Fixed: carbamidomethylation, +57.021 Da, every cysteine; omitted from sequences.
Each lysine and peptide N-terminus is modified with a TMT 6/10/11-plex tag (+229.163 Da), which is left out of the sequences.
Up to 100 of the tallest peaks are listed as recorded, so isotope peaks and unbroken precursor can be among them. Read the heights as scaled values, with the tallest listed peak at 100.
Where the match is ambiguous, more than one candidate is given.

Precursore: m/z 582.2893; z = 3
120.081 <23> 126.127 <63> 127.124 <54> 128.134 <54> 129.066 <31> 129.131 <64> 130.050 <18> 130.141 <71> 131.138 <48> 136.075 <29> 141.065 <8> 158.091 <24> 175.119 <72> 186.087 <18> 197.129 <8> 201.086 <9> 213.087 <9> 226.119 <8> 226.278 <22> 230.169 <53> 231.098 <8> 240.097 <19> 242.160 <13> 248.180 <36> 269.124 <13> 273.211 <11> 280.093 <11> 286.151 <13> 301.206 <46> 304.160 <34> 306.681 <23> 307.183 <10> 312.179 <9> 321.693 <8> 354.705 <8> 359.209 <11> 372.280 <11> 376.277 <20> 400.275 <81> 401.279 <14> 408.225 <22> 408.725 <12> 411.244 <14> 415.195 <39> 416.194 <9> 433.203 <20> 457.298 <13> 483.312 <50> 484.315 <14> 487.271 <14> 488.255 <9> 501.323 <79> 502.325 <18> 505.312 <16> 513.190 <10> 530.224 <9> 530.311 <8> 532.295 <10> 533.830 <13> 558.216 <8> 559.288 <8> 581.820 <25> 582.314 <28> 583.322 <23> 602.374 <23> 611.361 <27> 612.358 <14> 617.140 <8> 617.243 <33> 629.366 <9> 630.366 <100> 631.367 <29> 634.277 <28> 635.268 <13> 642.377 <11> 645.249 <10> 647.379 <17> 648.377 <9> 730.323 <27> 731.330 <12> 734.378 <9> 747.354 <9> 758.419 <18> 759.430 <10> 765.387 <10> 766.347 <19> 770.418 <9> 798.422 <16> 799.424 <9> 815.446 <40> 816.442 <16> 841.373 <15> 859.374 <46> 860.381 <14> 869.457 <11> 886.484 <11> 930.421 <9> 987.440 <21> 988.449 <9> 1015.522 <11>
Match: AVTEQGAELSN[-17.0265]EER - 0.75
Neutral mass: 1743.846 Da
Annotation:
mz,ion
126.127,reporter
127.124,reporter
128.134,reporter
129.066,int(GA)
129.131,reporter
130.141,reporter
131.138,reporter
158.091,y1-NH3
175.119,y1
186.087,int(QG)
201.086,int(AE)
213.087,int(TE-H2O)
230.169,whole tag
231.098,int(TE)
273.211,a1
286.151,y2-H2O
301.206,b1
304.160,y2
372.280,a2
400.275,b2
401.279,b2 iso1
415.195,y3-H2O
416.194,y3-H2O iso1
433.203,y3
483.312,b3-H2O
484.315,b3-H2O iso1
501.323,b3
502.325,b3 iso1
513.190,y4-NH3
530.224,y4
602.374,a4
617.243,y5
630.366,b4
631.367,b4 iso1
758.419,b5
798.422,b6-NH3
799.424,b6-NH3 iso1
815.446,b6
816.442,b6 iso1
841.373,y7-H2O
859.374,y7
860.381,y7 iso1
869.457,b7-NH3
886.484,b7
930.421,y8
987.440,y9
988.449,y9 iso1
1015.522,b8

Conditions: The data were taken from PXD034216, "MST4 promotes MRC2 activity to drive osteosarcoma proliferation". Sample source (organism): Homo sapiens. Peptides were produced with trypsin as the protease. Spectra were recorded on Orbitrap Fusion using HCD fragmentation.